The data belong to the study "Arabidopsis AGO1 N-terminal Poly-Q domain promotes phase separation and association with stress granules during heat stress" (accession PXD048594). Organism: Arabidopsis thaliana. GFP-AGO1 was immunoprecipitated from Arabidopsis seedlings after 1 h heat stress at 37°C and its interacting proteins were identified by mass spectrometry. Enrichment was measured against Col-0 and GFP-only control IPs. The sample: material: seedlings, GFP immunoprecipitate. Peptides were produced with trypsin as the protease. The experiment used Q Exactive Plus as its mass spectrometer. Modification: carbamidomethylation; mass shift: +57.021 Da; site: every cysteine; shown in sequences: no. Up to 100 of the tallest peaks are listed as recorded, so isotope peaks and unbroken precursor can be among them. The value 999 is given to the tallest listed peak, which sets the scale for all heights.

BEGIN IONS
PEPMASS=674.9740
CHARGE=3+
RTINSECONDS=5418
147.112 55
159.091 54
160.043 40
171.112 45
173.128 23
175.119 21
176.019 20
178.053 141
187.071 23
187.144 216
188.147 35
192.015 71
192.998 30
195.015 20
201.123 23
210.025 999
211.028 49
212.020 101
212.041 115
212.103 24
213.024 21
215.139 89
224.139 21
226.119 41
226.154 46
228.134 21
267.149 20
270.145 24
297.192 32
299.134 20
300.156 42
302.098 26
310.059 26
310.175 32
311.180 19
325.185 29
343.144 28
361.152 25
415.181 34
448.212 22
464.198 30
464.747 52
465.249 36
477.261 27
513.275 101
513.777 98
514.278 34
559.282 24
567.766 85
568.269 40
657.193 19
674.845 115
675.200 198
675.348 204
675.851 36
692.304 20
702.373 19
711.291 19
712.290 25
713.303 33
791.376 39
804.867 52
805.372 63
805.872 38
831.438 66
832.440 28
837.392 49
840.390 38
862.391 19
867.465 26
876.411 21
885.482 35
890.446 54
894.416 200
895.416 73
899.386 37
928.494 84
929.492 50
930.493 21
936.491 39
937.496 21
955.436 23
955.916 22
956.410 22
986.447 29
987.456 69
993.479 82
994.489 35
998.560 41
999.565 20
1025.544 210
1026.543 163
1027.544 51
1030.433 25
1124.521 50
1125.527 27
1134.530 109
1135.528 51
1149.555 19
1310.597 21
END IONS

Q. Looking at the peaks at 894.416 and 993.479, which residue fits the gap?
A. Measured gap 99.063 versus residue mass 99.068: a match to valine (V).

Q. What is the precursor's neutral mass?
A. From (m/z − 1.00728) × 3 we get 2021.900 Da.

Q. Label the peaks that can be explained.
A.
147.112 y1 +K
477.261 y4 +DKS
837.392 y8
894.416 y9 +G
993.479 y10 +V
1124.521 y11 +M
1310.597 y12 +W
804.867 y15^2 +PNS
862.391 y16^2 +D
171.112 b2 +LG
300.156 b3 +E
415.181 b4 +D
713.303 b7 +PNS
899.386 b8 +W
1030.433 b9 +M
876.411 y9-H2O
159.091 immonium W
805.372 y15^2+i
805.872 y15^2+2i
895.416 y9+i
994.489 y10+i
1125.527 y11+i

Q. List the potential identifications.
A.
#1 LGEDPNSWMVGGSTDDKSK (prob. 99%)

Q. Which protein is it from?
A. GYF domain-containing protein (At1g27430, F4HSW8), residues 1153 to 1171 (shared; other genes: 5).